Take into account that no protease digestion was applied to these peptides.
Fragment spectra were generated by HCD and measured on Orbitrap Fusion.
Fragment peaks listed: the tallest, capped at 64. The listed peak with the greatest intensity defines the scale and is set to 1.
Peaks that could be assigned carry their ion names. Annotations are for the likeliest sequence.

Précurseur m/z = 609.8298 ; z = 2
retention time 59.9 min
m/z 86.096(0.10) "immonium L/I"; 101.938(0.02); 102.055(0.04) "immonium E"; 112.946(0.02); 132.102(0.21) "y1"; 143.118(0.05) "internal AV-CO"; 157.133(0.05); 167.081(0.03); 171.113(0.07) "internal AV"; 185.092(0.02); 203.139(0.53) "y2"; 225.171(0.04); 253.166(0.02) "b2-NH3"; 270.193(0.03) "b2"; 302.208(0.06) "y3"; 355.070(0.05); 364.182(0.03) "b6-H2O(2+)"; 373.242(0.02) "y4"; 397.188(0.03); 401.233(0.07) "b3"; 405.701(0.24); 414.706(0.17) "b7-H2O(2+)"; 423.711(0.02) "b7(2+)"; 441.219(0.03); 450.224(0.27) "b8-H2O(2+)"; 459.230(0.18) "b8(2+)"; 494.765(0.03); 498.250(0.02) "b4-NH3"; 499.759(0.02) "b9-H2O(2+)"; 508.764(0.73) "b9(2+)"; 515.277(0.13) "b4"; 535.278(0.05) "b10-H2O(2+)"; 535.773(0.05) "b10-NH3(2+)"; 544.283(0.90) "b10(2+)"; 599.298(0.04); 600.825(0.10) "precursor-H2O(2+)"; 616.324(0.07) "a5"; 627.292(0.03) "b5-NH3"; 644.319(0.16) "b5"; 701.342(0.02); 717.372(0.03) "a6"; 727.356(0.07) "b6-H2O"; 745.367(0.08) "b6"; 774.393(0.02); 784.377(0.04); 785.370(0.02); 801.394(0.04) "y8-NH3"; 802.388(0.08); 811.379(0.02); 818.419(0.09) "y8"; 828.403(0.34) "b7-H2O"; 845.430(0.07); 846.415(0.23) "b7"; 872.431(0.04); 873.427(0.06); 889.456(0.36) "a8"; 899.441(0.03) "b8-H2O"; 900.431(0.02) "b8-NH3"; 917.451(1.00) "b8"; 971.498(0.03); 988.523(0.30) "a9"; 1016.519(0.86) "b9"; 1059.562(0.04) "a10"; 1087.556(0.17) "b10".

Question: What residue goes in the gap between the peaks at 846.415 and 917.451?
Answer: It works out to 71.036, which fits alanine (A) (residue mass 71.037).

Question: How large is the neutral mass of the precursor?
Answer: In daltons, 1217.645, from (m/z − 1.00728) × 2.

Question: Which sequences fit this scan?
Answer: RLMNETTAVAL
Chance of being right: 0.99

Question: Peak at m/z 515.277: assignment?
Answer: At m/z 515.277 the ion is b4, which denotes the first 4 residues (RLMN), charge 1+.

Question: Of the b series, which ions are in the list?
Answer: b2, b3, b4, b5, b6, b7, b8, b9 and b10.

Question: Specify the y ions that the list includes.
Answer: y1, y2, y3, y4 and y8.

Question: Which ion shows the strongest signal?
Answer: At m/z 917.451: b8, corresponding to the first 8 residues (RLMNETTA), charge 1+.